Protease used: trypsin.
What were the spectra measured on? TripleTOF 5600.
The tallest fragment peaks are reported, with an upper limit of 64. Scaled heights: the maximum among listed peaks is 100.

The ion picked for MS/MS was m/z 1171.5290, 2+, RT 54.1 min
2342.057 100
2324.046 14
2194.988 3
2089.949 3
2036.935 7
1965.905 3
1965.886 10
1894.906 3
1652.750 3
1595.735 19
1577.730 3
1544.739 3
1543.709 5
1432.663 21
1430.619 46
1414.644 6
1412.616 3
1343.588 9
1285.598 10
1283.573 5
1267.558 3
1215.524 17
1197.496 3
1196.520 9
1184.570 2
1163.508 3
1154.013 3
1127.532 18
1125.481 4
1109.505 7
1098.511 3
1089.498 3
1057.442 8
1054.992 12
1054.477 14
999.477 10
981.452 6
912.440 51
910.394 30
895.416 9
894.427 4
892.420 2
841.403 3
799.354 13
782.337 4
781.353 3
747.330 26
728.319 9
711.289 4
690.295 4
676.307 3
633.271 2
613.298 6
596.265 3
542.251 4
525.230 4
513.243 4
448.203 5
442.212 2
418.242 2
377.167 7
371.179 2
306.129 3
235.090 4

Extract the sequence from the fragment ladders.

The neutral mass is 2341.043 Da for the 2+ precursor at m/z 1171.5290.

y series from the C-terminal end, starting value H2O + H+ (19.018):
y2 235.090: +216.072 = a gap that may be D + T, or E + S (this step gives no order)
y3 306.129: +71.039 = A
y4 377.167: +71.038 = A
y5 448.203: +71.036 = A
y7 633.271: +185.068 = a gap that may be A + N, or G + Q (this step gives no order)
y8 690.295: +57.024 = G
y9 747.330: +57.035 = G
y10 910.394: +163.064 = Y
y(n) 1215.524: +305.130 = a gap (residues unknown)
y(n) 1343.588: +128.064 = Q
y(n) 1430.619: +87.031 = S
y(n) 1543.709: +113.090 = L/I
The gap from the last y ion to the whole peptide (MH+) is 798.34, which corresponds to a gap (residues unknown)

b ladder (N-terminus first), start = proton (1.007):
b(n) 542.251: +541.244 = a gap (residues unknown)
b(n) 613.298: +71.047 = A
b(n) 728.319: +115.021 = D
b(n) 799.354: +71.035 = A
b(n) 912.440: +113.086 = L/I
b(n) 999.477: +87.037 = S
b(n) 1127.532: +128.055 = Q
b(n) 1184.570: +57.038 = G
b(n) 1285.598: +101.028 = T
b(n) 1432.663: +147.065 = F
b(n) 1595.735: +163.072 = Y
b(n) 1652.750: +57.015 = G
b(n) 1965.886: +313.136 = a gap (residues unknown)
b(n) 2036.935: +71.049 = A
b(n) 2194.988: +158.053 = a gap that may be A + S, or G + T (this step gives no order)
Step from the last b ion to MH+ less water: 129.05 = E

Joining the ladders at b 2194.988 and y 235.090: 87.02 = S

The steps fix <541.244>ADALSQGTFYGG<185.068>AAASE, where a mass stands for residues that they leave open. Leu and Ile weigh the same, so both are written L.

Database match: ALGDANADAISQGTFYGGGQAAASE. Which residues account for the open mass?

541.244 = ALGDAN (calculated 541.250)
185.068 = GQ (calculated 185.080)
Its calculated mass is 2341.046 Da, and the precursor gives 2341.043.

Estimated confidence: high
Annotated peaks: prec at 2342.06; b10 at 912.44; y15 at 1430.62; y10 at 910.39; y9 at 747.33; b15 at 1432.66; b16 at 1595.74; b12 at 1127.53; y13 at 1215.52; b9 at 799.35; b11 at 999.48; b21 at 1965.89; b14 at 1285.60; b10-17 at 895.42; y14 at 1343.59; b8 at 728.32; y11 at 1057.44; y4 at 377.17; b12-18 at 1109.51; b22 at 2036.94; b11-18 at 981.45; b7 at 613.30; b15-18 at 1414.64; y16 at 1543.71; y5 at 448.20; y2 at 235.09; b6 at 542.25; b10-18 at 894.43; y8 at 690.30; b8-17 at 711.29; b9-17 at 782.34; b6-17 at 525.23; b24 at 2194.99; y3 at 306.13; b23-18 at 2089.95; b16-18 at 1577.73; y15-18 at 1412.62; y13-18 at 1197.50; b7-17 at 596.27; b17 at 1652.75; b9-18 at 781.35; b13 at 1184.57; y7 at 633.27